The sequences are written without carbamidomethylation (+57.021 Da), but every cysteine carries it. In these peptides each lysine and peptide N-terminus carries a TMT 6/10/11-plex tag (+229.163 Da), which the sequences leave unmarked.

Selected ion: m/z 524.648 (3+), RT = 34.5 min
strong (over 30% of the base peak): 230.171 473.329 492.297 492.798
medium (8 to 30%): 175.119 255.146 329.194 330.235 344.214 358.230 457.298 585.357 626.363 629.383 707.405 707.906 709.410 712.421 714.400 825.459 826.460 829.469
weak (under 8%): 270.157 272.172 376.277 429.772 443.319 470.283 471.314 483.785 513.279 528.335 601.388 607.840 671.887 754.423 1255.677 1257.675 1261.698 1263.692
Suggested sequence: NLQEQTRPK, probability 90%
Formula: C62[13C]8H120N18[15N]2O20
Theoretical neutral mass: 1570.9197 Da
Matched intensity: 21%
From protein: Intracellular hyaluronan-binding protein 4 (Habp4, Q9JKS5)
Species: Mus musculus
Marked peaks: 230.171: cleaved tag, 344.214: b1, 376.277: y1, 429.772: y5++, 457.298: b2, 473.329: y2, 585.357: b3, 714.400: b4

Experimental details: Source species: Mus musculus. Sample details: material: spinal cord, Triton X-100 insoluble fraction; extract: 0.5% Triton X-100 insoluble fraction. Protease for the digest: trypsin. The data come from Orbitrap Fusion Lumos.